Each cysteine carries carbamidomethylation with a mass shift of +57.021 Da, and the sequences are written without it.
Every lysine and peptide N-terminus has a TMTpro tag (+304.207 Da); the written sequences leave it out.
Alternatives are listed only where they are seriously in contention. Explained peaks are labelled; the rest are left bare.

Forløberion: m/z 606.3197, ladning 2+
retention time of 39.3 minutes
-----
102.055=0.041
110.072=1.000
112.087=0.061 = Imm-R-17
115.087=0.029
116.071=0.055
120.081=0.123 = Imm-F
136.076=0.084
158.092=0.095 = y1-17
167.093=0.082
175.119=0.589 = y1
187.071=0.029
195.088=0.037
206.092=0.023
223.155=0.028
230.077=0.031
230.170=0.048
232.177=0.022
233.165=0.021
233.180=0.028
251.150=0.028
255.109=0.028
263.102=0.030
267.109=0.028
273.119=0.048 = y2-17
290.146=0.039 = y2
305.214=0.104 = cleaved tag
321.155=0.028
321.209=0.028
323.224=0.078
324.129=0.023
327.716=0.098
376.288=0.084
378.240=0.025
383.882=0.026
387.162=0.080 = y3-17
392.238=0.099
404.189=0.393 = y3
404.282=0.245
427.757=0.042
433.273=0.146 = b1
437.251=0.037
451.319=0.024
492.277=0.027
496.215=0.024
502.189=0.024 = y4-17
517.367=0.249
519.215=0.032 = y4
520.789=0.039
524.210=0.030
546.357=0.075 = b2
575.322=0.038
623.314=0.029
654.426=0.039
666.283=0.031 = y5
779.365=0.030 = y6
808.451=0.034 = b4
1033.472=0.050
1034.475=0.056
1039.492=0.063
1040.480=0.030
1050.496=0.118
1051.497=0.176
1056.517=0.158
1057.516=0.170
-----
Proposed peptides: {"QLFDNDR": "high"}
PTMs: only the fixed ones
Calculated monoisotopic mass: 1210.6267 Da
Matched intensity: 33%
Bond coverage: 6 of 6
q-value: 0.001
Source protein: Nuclear transport factor 2 (NUTF2, P61970)
Location: 20-26
Peptide ends: one end was not made by the enzyme
Stretches of unproven order: none

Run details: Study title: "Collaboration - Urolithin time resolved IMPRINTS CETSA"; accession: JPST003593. Species of origin: Homo sapiens. Sample details: strain: HEK293; material: cells; fraction: 8. For digestion, trypsin was used. Spectra from Q Exactive, fragmentation method HCD.